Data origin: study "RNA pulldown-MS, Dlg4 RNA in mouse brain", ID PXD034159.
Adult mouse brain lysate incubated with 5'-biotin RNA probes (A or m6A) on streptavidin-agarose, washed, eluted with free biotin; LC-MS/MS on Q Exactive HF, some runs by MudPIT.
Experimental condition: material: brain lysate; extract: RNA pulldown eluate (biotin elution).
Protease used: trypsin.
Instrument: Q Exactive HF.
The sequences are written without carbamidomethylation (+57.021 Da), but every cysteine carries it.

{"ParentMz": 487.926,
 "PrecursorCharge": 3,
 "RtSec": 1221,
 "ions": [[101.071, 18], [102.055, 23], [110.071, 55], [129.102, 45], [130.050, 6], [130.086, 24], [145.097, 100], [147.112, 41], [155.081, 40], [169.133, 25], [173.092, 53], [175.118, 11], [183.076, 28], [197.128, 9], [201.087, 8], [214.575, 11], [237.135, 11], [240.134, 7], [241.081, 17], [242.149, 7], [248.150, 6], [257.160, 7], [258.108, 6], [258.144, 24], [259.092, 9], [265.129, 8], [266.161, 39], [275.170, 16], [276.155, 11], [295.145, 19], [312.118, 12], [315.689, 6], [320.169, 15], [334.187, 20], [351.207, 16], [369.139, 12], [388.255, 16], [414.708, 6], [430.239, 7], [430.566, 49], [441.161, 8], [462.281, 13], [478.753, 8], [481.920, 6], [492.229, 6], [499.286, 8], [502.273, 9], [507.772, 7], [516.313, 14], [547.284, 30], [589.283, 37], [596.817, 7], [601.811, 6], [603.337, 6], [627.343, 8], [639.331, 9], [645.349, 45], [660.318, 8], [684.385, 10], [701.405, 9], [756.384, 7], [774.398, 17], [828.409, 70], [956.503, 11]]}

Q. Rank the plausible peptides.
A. {"TAPVHKPAAPSEEK": 0.99}

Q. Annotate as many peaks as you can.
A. 102.06 immonium E | 110.07 immonium H | 129.10 y1-H2O | 130.09 y1-NH3 | 145.10 a2 | 147.11 y1 | 155.08 b2-H2O | 169.13 internal PV-CO | 173.09 b2 | 197.13 internal PV | 237.14 internal VH | 240.13 internal PAA | 241.08 internal EE-H2O | 242.15 a3 | 258.14 y2-H2O | 259.09 internal EE | 266.16 internal HK | 276.16 y2 | 295.15 y5++ | 334.19 internal PVH | 414.71 y8++ | 430.57 y12+++ | 462.28 internal PVHK | 478.75 y9++ | 481.92 precursor-H2O+++ | 492.23 y4 | 547.28 y10++ | 589.28 y5 | 596.82 y11++ | 645.35 y12++ | 660.32 y6 | 828.41 y8 | 956.50 y9